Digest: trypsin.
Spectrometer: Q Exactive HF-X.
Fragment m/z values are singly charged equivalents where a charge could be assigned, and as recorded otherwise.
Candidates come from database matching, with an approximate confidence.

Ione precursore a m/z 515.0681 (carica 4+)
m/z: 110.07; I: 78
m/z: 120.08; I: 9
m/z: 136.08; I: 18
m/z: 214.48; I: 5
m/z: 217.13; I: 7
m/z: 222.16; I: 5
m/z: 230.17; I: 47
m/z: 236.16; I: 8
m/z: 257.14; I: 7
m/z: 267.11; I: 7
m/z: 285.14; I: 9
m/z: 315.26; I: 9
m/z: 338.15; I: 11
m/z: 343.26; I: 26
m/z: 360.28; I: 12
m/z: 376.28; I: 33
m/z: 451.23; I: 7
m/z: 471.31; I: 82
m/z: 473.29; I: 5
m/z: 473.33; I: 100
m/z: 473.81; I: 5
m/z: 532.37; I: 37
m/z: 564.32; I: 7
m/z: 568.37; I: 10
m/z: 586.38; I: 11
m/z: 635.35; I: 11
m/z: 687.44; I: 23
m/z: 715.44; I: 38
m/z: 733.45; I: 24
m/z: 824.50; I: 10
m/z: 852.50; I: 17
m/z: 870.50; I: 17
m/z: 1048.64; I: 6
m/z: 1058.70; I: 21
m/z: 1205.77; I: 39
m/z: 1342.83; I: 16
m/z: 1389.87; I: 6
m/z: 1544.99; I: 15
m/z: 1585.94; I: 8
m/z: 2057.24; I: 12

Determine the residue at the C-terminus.
That is lysine (K).

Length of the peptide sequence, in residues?
11 amino acid residues.

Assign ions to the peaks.
110.07 = Imm-H; 120.08 = Imm-F; 230.17 = intact tag; 257.14 = int. FH-CO; 285.14 = int. FH; 315.26 = a1; 343.26 = b1; 376.28 = y1; 471.31 = b2; 473.29 = int. K(tmt)D; 473.33 = y2; 568.37 = b3; 586.38 = int. IK(tmt)D; 687.44 = a4; 715.44 = b4; 733.45 = int. FIK(tmt)D; 824.50 = a5; 852.50 = b5; 1058.70 = y5; 1205.77 = y6; 1342.83 = y7

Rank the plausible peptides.
  (tmt)-IQPFHFIK(tmt)DPK(tmt) [99%]

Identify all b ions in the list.
b1, b2, b3, b4 and b5.

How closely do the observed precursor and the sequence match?
The calculated m/z comes out at 515.0683, for an error of -0.4 ppm.

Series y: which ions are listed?
y1, y2, y5, y6 and y7.

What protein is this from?
F-box only protein 22 (FBXO22, Q8NEZ5), residues 187 to 197.